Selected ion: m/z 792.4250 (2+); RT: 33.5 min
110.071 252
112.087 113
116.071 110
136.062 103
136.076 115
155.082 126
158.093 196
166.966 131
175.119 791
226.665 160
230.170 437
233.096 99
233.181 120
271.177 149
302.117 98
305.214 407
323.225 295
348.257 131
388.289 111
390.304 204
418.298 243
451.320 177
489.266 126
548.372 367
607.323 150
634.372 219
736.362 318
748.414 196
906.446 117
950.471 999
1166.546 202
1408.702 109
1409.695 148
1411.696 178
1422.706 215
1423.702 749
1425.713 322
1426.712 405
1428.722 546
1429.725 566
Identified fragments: y1 = 175.119, y5 = 607.323, y8 = 950.471, y10 = 1166.546, b1 = 418.298, b3 = 634.372, b4 = 748.414, y1-NH3 = 158.093, y2-NH3 = 271.177, a1 = 390.304, immonium R-NH3 = 112.087, tag ion = 305.214
Best match: [+304.2071]-LTDNQTSTMIR
Confidence: 99%
Formula: C59[13C]7H115N17[15N]2O23S
Calculated monoisotopic mass: 1582.8309 Da
Mass error: +2.8 ppm
Intensity explained: 37%
Stretches of unproven order: T2-D3, Q5-T6, S7-I10

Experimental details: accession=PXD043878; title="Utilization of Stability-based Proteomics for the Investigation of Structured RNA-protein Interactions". Sample organism: Homo sapiens. Conditions of this sample: strain: LNCaP; material: nuclear lysate. Proteolysis was carried out with trypsin. MS/MS on Orbitrap Exploris 480, fragmentation by HCD.